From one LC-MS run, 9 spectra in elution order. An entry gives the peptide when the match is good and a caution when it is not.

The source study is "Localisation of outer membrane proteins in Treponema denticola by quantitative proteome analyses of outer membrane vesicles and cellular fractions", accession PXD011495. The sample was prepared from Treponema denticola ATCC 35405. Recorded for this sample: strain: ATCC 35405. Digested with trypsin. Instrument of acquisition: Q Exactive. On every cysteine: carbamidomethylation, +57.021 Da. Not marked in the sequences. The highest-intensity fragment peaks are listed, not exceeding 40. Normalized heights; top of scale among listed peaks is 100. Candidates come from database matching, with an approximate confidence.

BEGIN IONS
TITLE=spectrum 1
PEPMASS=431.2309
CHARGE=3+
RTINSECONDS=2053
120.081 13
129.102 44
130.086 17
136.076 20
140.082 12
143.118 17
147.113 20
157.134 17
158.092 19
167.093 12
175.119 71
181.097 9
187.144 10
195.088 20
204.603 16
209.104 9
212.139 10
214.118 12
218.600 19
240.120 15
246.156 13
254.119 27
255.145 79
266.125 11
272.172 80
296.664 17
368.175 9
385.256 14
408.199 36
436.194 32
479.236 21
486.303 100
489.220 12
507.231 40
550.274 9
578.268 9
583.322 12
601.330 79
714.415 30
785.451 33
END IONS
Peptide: AGTT[-18.0106]GHAIDTIPR
How sure: 0.45
Also possible: AGT[-18.0106]TGHAIDTIPR (prob. 0.40); something else (prob. 0.15)
Same sequence; the site is what is uncertain.
What each peak is under the best match: 158.092 y1-NH3, 167.093 int(GH-CO), 175.119 y1, 195.088 int(GH), 209.104 int(HA), 254.119 b6++, 255.145 y2-NH3, 266.125 int(GHA), 272.172 y2, 385.256 y3, 479.236 a6, 486.303 y4, 489.220 b6-H2O, 507.231 b6, 550.274 a7, 578.268 b7, 583.322 y5-H2O, 601.330 y5, 714.415 y6, 785.451 y7

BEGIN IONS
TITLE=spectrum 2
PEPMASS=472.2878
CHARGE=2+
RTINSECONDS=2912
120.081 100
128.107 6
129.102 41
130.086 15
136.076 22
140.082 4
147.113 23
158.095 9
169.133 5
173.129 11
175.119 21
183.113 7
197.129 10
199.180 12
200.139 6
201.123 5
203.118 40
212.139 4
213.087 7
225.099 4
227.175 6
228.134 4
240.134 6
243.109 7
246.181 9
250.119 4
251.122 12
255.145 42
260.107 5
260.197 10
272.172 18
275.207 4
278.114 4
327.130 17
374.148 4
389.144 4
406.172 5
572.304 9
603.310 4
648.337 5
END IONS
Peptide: ILILNNDK picked at isotope +1
How sure: 0.55
Also possible: something else (prob. 0.45)
What each peak is: 129.102 y1-H2O, 130.086 y1-NH3, 147.113 y1, 199.180 a2, 227.175 b2, 603.310 y5

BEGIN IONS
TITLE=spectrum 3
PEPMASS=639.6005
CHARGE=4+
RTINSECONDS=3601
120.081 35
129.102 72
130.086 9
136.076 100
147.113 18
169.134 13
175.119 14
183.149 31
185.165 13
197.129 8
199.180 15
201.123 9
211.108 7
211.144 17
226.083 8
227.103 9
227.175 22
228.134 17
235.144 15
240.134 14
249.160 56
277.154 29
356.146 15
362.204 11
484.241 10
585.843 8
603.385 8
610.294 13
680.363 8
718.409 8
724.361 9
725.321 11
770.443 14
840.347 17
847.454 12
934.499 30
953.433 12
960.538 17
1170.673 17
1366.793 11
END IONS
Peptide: IYVQNSPEEKPVPIIEDLKTNK picked at isotope +1
How sure: 0.90
Also possible: nothing close
Modified residues: none
Molecular formula: C115H188N28O37
Explained intensity: 71%
Bond coverage: 9 of 21
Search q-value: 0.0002
What each peak is: 129.102 y1-H2O, 130.086 y1-NH3, 136.076 immonium Y, 147.113 y1, 169.134 int(PV-CO), 183.149 int(PI-CO), 197.129 int(PV), 199.180 int(II-CO), 211.144 int(PI), 227.103 int(PE), 227.175 int(II), 228.134 int(VQ), 249.160 a2, 277.154 b2, 356.146 int(PEE), 362.204 y3, 484.241 int(PEEK), 585.843 y10++, 603.385 y5, 680.363 int(PEEKPV), 718.409 y6, 847.454 y7, 960.538 y8, 1170.673 y10, 1366.793 y12

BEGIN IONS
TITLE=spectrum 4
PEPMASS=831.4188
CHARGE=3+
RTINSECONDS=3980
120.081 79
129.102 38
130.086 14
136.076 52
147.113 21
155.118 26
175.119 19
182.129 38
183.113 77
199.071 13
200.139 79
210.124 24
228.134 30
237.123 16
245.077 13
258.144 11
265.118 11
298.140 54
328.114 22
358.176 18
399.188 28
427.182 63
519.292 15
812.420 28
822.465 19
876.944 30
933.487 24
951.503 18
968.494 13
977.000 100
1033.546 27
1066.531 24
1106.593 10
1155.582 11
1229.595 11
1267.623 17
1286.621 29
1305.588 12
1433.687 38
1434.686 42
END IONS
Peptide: [+26.0157]-VGDEISIESLRPEQHFTQGPAR
How sure: 0.35
Also possible: something else (prob. 0.65)
What each peak is: 120.081 immonium F, 155.118 a2, 175.119 y1, 183.113 b2, 245.077 int(DE), 298.140 b3, 399.188 a4, 427.182 b4, 812.420 y14++, 876.944 y15++, 933.487 y16++, 968.494 y17-NH3++, 977.000 y17++, 1033.546 y18++, 1066.531 b19-H2O++, 1155.582 y20++, 1267.623 y11

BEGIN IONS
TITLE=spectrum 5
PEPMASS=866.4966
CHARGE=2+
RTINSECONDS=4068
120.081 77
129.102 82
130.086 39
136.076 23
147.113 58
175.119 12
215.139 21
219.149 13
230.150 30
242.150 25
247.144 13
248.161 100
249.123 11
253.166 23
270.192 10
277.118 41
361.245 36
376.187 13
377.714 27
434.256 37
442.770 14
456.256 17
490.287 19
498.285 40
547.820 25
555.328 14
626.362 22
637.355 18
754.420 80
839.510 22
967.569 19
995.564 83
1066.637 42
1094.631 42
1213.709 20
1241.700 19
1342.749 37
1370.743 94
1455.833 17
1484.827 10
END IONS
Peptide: IRGEVAQLQVFEITK picked at isotope +1
How sure: 0.99
Also possible: nothing close
Modified residues: none
Molecular formula: C78H131N21O23
Explained intensity: 93%
Bond coverage: 12 of 14
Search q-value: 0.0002
What each peak is: 120.081 immonium F, 129.102 y1-H2O, 130.086 y1-NH3, 147.113 y1, 215.139 int(IT), 219.149 int(VF-CO), 230.150 y2-H2O, 242.150 int(QL), 247.144 int(VF), 248.161 y2, 249.123 int(FE-CO), 253.166 b2-NH3, 270.192 b2, 277.118 int(FE), 361.245 y3, 376.187 int(VFE), 377.714 b7++, 434.256 b8++, 456.256 b4, 490.287 y4, 498.285 b9++, 547.820 b10++, 555.328 b5, 626.362 b6, 637.355 y5, 754.420 b7, 967.569 a9, 995.564 b9, 1066.637 a10, 1094.631 b10, 1213.709 a11, 1241.700 b11, 1342.749 a12, 1370.743 b12

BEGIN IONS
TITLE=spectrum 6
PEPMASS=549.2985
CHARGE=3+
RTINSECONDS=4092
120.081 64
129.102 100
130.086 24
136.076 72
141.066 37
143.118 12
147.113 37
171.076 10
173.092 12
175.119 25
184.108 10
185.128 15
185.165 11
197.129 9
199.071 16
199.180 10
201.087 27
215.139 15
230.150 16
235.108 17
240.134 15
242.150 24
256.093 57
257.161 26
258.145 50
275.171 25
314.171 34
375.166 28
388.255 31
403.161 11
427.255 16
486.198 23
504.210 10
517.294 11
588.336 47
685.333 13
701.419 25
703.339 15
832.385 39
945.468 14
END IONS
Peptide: [+26.0157]-GGDFTKAEIIAELQK
How sure: 0.90
Also possible: nothing close
Modified residues: an acetaldehyde adduct on the N-terminus
Mass error: +0.8 ppm
Explained intensity: 79%
Bond coverage: 12 of 14
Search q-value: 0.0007
What each peak is: 120.081 immonium F, 129.102 y1-H2O, 130.086 y1-NH3, 141.066 b2, 147.113 y1, 173.092 int(AE-CO), 185.128 int(IA), 201.087 int(AE), 230.150 int(TK), 242.150 int(LQ), 256.093 b3, 257.161 y2-H2O, 258.145 y2-NH3, 275.171 y2, 314.171 int(AEI), 375.166 a4, 388.255 y3, 403.161 b4, 427.255 int(AEII), 486.198 b5-H2O, 504.210 b5, 517.294 y4, 588.336 y5, 685.333 b7-H2O, 701.419 y6, 703.339 b7, 832.385 b8, 945.468 b9

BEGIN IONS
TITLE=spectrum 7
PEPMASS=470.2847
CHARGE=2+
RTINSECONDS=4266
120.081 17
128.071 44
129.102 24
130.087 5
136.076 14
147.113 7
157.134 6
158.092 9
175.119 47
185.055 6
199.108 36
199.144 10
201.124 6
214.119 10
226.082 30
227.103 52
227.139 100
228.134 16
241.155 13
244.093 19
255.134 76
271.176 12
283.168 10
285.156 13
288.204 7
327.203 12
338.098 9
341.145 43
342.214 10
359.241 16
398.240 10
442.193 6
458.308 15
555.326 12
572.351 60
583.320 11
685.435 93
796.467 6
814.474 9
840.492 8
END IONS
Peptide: [+26.0157]-VEINVAIR
How sure: 0.90
Also possible: nothing close
Modified residues: an acetaldehyde adduct on the N-terminus
Mass error: -0.1 ppm
Explained intensity: 59%
Bond coverage: 7 of 7
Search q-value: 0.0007
What each peak is: 158.092 y1-NH3, 175.119 y1, 214.119 int(NV), 227.139 a2, 228.134 int(IN), 255.134 b2, 271.176 y2-NH3, 285.156 int(NVA), 288.204 y2, 327.203 int(INV), 342.214 y3-NH3, 359.241 y3, 398.240 int(INVA), 458.308 y4, 555.326 y5-NH3, 572.351 y5, 685.435 y6, 796.467 y7-H2O, 814.474 y7

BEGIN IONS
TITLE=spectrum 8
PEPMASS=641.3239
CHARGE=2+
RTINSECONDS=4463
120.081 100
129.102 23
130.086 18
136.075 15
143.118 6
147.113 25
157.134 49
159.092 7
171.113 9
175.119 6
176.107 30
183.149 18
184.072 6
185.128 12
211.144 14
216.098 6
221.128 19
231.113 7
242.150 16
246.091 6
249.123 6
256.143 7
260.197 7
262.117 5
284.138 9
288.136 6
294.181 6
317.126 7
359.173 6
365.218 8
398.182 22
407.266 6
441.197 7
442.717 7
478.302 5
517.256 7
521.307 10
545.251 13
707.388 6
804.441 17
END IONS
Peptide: FTNNPWNFIK picked at isotope +1
How sure: 0.95
Also possible: nothing close
Modified residues: none
Molecular formula: C62H85N15O15
Explained intensity: 56%
Bond coverage: 7 of 9
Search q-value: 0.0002
What each peak is: 120.081 immonium F, 129.102 y1-H2O, 130.086 y1-NH3, 147.113 y1, 159.092 immonium W, 216.098 int(TN), 221.128 a2, 231.113 b2-H2O, 249.123 b2, 256.143 int(PW-CO), 260.197 y2, 262.117 int(NF), 284.138 int(PW), 398.182 int(NPW), 407.266 y3, 521.307 y4, 545.251 int(PWNF), 707.388 y5, 804.441 y6

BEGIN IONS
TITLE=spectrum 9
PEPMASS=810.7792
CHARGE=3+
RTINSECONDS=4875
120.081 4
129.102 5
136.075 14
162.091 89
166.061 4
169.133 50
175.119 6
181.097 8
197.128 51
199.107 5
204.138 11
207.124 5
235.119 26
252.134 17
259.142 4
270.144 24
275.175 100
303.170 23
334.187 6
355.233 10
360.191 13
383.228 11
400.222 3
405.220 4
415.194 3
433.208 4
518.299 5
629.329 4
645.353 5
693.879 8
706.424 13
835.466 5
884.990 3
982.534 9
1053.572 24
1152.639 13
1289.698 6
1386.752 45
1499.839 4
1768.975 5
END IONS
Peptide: [+26.0157]-LYPVYPTALPHVAFEGFLITR
How sure: 0.85
Also possible: something else (prob. 0.15)
Modified residues: an acetaldehyde adduct on the N-terminus
Mass error: +0.4 ppm
Explained intensity: 80%
Bond coverage: 12 of 20
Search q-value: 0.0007
What each peak is: 120.081 immonium F, 136.075 immonium Y, 169.133 int(PV-CO), 175.119 y1, 181.097 int(PT-H2O), 197.128 int(PV), 199.107 int(PT), 207.124 int(PH-CO), 235.119 int(PH), 252.134 int(PTA-H2O), 259.142 y2-NH3, 270.144 int(PTA), 275.175 a2, 303.170 b2, 334.187 int(PHV), 360.191 int(YPV), 383.228 int(PTAL), 400.222 b3, 433.208 int(YPTA), 629.329 int(PVYPTA), 645.353 y11++, 693.879 y12++, 706.424 y6, 835.466 y7, 884.990 y16++, 982.534 y8, 1053.572 y9, 1152.639 y10, 1289.698 y11, 1386.752 y12, 1499.839 y13, 1768.975 y16